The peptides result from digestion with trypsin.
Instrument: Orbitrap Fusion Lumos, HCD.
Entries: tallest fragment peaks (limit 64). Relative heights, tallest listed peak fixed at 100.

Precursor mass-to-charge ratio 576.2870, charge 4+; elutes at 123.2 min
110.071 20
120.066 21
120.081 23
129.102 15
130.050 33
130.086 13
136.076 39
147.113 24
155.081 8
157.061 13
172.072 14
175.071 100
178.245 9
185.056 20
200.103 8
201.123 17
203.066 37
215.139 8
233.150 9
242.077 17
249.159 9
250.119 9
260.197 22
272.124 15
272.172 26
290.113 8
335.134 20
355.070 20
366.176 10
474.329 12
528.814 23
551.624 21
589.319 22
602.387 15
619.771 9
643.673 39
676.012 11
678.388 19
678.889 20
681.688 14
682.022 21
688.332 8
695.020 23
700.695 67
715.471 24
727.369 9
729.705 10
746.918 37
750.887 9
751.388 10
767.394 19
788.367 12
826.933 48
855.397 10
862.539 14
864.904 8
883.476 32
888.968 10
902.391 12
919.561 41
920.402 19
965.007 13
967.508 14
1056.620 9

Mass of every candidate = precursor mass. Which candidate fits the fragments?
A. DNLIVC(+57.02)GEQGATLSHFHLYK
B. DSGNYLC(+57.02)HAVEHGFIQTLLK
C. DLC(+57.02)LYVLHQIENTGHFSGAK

B fits best. Per candidate, the matched b and y ions number 2 for A, 21 for B and 2 for C.

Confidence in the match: 99%
What each peak is:
imm(H) 110.071
imm(F) 120.081
y1-H2O 129.102
y1-NH3 130.086
imm(Y) 136.076
y1 147.113
int. GN 172.072
a2 175.071
b2-H2O 185.056
b2 203.066
int. TL 215.139
b3-H2O 242.077
y2 260.197
int. GNY 335.134
int. VEH 366.176
y4 474.329
y9^2+ 528.814
y14^3+ 551.624
y15^3+ 589.319
y5 602.387
y16^3+ 643.673
y12^2+ 678.388
y12^2+ M+1 678.889
y17^3+ 681.688
y17^3+ M+1 682.022
y18^3+ 700.695
y6 715.471
y19^3+ 729.705
y13^2+ 746.918
y14^2+ 826.933
y7 862.539
y15^2+ 883.476
y8 919.561
y16^2+ 965.007
y9 1056.620